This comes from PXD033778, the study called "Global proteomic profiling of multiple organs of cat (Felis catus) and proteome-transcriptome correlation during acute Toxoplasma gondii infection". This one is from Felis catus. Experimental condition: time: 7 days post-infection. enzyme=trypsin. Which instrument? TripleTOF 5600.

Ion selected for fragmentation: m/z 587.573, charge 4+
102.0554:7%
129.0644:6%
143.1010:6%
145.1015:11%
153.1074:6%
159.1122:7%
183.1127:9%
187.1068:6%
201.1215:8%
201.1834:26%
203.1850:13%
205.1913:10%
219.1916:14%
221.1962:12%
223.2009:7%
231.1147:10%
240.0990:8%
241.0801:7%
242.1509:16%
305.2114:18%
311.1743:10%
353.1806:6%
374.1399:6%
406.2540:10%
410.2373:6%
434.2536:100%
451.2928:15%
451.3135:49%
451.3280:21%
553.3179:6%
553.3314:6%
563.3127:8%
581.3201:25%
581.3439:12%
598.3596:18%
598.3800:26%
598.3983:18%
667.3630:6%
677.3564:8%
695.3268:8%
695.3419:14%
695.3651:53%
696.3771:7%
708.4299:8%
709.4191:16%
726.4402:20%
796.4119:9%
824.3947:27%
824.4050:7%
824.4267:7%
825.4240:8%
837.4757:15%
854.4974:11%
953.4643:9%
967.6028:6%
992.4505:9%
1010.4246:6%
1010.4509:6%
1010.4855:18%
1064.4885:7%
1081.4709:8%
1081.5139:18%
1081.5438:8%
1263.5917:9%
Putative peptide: (+304.21)-EFNEEGALSVLQQFK(+304.21)
Conf.: confident, 99%
Modified residues: an iTRAQ 8-plex tag on the N-terminus and an iTRAQ 8-plex tag on K15; Molecular formula: C92[13C]14H167N25[15N]2O32; Intensity explained: 60%; Backbone bonds with an ion: 12 of 14; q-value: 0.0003; Protein match: RRM domain-containing protein (HNRNPR, A0ABI8A0B9); Residues: 77-91; Taxon: Felis catus; Neutral mass: 2346.263 Da; Residues the ladder does not order: L8-V10
Identified fragments: 102.0554 (E immonium); 129.0644 (int. GA); 159.1122 (int. SV-CO); 183.1127 (int. LS-H2O); 187.1068 (int. SV); 201.1215 (int. LS); 242.1509 (int. LQ); 305.2114 (intact tag); 406.2540 (a(1)+); 434.2536 (b(1)+); 451.3135 (y(1)+); 553.3314 (a(2)+); 563.3127 (b(2)-H2O+); 581.3201 (b(2)+); 598.3800 (y(2)+); 667.3630 (a(3)+); 677.3564 (b(3)-H2O+); 695.3651 (b(3)+); 708.4299 (y(3)-H2O+); 709.4191 (y(3)-NH3+); 726.4402 (y(3)+); 796.4119 (a(4)+); 824.4050 (b(4)+); 837.4757 (y(4)-NH3+); 854.4974 (y(4)+); 953.4643 (b(5)+); 967.6028 (y(5)+); 992.4505 (b(6)-H2O+); 1010.4855 (b(6)+); 1064.4885 (b(7)-NH3+); 1081.5139 (b(7)+); 1263.5917 (b(9)-H2O+)